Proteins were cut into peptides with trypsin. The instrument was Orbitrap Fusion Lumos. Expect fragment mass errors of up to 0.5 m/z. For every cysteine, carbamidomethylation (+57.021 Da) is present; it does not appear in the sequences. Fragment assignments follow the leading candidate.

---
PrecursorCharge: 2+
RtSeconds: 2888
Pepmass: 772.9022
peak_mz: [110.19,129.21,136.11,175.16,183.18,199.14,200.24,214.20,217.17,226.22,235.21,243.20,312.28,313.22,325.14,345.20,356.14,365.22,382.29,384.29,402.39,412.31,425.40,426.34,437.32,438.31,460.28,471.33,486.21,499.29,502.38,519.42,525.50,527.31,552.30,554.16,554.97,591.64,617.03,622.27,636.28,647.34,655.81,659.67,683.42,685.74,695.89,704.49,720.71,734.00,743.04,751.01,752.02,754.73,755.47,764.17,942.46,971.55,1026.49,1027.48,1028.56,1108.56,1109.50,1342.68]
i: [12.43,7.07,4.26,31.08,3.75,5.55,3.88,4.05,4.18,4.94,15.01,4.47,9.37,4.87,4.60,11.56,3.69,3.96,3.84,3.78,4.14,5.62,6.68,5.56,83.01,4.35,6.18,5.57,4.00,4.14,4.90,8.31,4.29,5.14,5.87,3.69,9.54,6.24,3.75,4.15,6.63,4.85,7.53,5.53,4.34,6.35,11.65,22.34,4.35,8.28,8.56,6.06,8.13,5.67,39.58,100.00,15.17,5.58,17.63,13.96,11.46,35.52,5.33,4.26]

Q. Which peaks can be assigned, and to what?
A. 175.16 [y1+ +R], 437.32 [y3+ +YV], 552.30 [y4+ +D], 1026.49 [y8+], 704.49 [y11++ +PQR], 235.21 [b2+ +HP], 519.42 [b4+ +QR], 1108.56 [b9+], 554.97 [b9++], 217.17 [b2-H2O+], 345.20 [b3-H2O+], 502.38 [b4-NH3+], 764.17 [precursor-H2O++], 136.11 [imm. Y], 438.31 [y3+ iso1], 1027.48 [y8+ iso1], 1109.50 [b9+ iso1]

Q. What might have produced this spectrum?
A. HPQRPYTLDYVR
Conf.: 99%